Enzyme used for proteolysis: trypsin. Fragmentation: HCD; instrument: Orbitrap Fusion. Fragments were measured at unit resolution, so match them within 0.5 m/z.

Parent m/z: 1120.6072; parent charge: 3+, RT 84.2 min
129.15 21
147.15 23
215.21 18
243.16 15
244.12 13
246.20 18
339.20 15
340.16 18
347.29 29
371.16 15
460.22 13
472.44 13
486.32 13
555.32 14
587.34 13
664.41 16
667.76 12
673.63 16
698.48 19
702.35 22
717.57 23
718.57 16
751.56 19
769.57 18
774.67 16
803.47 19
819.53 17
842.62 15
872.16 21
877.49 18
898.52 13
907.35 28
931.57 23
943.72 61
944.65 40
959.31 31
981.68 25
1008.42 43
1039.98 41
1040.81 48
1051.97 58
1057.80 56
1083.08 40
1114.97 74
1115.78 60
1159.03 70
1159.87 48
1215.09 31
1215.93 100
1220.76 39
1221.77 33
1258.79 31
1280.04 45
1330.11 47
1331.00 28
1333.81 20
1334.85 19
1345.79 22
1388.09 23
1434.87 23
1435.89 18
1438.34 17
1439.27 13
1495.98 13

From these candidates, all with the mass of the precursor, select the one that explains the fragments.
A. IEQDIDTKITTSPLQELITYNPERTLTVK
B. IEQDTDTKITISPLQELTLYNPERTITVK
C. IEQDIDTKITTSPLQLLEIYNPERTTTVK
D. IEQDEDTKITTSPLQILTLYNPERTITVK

Select B (IEQDTDTKITISPLQELTLYNPERTITVK).

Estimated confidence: 0.99
Fragment assignments:
y1-H2O	129.15
y1	147.15
a2	215.21
b2	243.16
y2	246.20
y3	347.29
b3	371.16
y8++	472.44
b4	486.32
b5	587.34
y11++	667.76
b12++	673.63
b6	702.35
y6	717.57
b14-H2O++	769.57
y13++	774.67
b7	803.47
b15++	842.62
b16++	907.35
b8	931.57
y8	943.72
y8 isotope	944.65
y25+++ or y16++	959.31
y17++	1008.42
y27+++	1039.98
y18++	1051.97
y9	1057.80
y28+++	1083.08
precursor-H2O+++	1114.97
y20++	1159.03
y21++	1215.09
y10	1220.76
y10 isotope	1221.77
b11	1258.79
y23++	1330.11
y11	1333.81
y11 isotope	1334.85
b12	1345.79
y12	1434.87
y12 isotope	1435.89